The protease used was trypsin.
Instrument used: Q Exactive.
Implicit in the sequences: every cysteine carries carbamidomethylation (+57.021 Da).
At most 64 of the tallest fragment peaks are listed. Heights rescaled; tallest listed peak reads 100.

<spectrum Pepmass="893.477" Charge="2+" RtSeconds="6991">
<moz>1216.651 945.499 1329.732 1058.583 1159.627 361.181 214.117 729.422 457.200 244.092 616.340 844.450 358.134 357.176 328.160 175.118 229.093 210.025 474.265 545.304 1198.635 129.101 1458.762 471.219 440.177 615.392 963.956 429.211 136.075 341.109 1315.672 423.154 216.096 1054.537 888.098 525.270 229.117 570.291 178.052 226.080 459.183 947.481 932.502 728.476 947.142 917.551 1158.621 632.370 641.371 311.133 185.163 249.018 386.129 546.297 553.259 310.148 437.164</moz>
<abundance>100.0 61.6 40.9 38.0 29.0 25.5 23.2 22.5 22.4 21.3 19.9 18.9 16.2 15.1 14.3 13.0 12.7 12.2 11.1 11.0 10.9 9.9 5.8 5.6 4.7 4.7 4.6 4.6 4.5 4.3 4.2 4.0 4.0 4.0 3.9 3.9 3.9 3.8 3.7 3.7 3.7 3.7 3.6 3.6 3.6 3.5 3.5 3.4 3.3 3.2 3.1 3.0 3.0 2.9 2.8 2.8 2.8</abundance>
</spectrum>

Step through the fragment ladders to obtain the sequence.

Charge 2+ and m/z 893.477 put the neutral mass of the precursor at 1784.939 Da.

For the y series, read from the C-terminus and start from water plus a proton (19.018):
y1 175.118: +156.100 = R
y? 361.181: +186.063 = a mass that would fit W, or A + D, or E + G
y? 474.265: +113.084 = L/I
y? 545.304: +71.039 = A
y? 616.340: +71.036 = A
y? 729.422: +113.082 = L/I
y? 844.450: +115.028 = D
y? 945.499: +101.049 = T
y? 1058.583: +113.084 = L/I
y? 1159.627: +101.044 = T
y? 1216.651: +57.024 = G
y? 1329.732: +113.081 = L/I
y? 1458.762: +129.030 = E
MH+ minus the last y ion: 327.18 = an open gap

Start at 1.007 (a proton) and follow the b series from the N-terminus:
b2 214.117: +213.110 = a mass that would fit G + R, or N + V
b3 328.160: +114.043 = N
b4 457.200: +129.040 = E
b5 570.291: +113.091 = L/I

Result: (213.110 Da)NELGTLTDLAAL(186.063 Da)R, incomplete where a mass is shown. Mass does not tell L from I, so L stands for either.

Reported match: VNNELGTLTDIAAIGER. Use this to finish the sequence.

213.110 Da is VN, whose residues add up to 213.111.
186.063 Da is GE, whose residues add up to 186.064.
Its calculated mass is 1784.927 Da, and the precursor gives 1784.939.

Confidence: 0.90
Peaks accounted for:
- 175.118: y1
- 214.117: b2
- 216.096: internal-NE-CO
- 226.080: internal-NE-H2O
- 229.093: internal-NN
- 229.117: internal-DI
- 244.092: internal-NE
- 310.148: b3-H2O
- 311.133: b3-NH3
- 328.160: b3
- 357.176: internal-NEL
- 358.134: internal-NNE
- 361.181: y3
- 440.177: b4-NH3
- 457.200: b4
- 471.219: internal-NNEL
- 474.265: y4
- 545.304: y5
- 553.259: b5-NH3
- 570.291: b5
- 616.340: y6
- 729.422: y7
- 844.450: y8
- 945.499: y9
- 1058.583: y10
- 1159.627: y11
- 1198.635: y12-H2O
- 1216.651: y12
- 1329.732: y13
- 1458.762: y14